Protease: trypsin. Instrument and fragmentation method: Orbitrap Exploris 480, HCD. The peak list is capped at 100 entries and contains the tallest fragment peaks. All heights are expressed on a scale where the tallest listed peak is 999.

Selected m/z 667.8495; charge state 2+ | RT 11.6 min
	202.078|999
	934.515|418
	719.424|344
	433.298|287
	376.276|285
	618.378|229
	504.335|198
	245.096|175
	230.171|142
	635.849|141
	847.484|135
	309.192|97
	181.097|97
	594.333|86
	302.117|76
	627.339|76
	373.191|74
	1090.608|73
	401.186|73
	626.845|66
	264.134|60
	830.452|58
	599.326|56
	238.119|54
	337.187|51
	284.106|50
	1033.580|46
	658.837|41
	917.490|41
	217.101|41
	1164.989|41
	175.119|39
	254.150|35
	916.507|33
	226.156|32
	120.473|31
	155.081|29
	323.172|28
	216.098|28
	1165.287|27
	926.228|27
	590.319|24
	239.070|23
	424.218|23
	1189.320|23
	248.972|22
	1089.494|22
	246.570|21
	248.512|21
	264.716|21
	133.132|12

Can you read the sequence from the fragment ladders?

At charge 2+, a precursor m/z of 667.8495 gives a neutral mass of 1333.684 Da.

The y ladder begins at 19.018 (water plus a proton) and is read from the C-terminus:
y1 376.276: +357.258 = K(+229.16)
y2 433.298: +57.022 = G
y3 504.335: +71.037 = A
y4 618.378: +114.043 = N
y5 719.424: +101.046 = T
y6 847.484: +128.060 = Q
y7 934.515: +87.031 = S
y8 1033.580: +99.065 = V
y9 1090.608: +57.028 = G
MH+ - last y ion: 244.08 = a gap, perhaps D + E, or M(+15.99) + P

b ions read from the N-terminal end; the starting point is a proton (1.007):
b2 245.096: +244.089 = a gap, perhaps D + E, or M(+15.99) + P
b3 302.117: +57.021 = G
b4 401.186: +99.069 = V

That gives {244.089}GVSQTNAGK[TMT6plex]; these steps do not settle the rest.

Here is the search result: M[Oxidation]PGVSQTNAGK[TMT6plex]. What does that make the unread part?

244.089 Da is M[Oxidation]P, whose residues add up to 244.088.
Calculated mass 1333.686 Da; observed 1333.684 Da.

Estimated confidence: 95%
Interpreted peaks: internal PG = 155.081, b2-CH4SO = 181.097, internal SQ = 216.098, a2 = 217.101, intact tag = 230.171, b3-CH4SO = 238.119, b2 = 245.096, internal PGV = 254.150, b3-H2O = 284.106, b3 = 302.117, b4-CH4SO = 337.187, a4 = 373.191, y1 = 376.276, b4 = 401.186, b5-CH4SO = 424.218, y2 = 433.298, y3 = 504.335, y10++ = 594.333, y4 = 618.378, p-CH4SO++ = 635.849, y5 = 719.424, y6-NH3 = 830.452, y6 = 847.484, y7-H2O = 916.507, y7-NH3 = 917.490, y7 = 934.515, y8 = 1033.580, y9 = 1090.608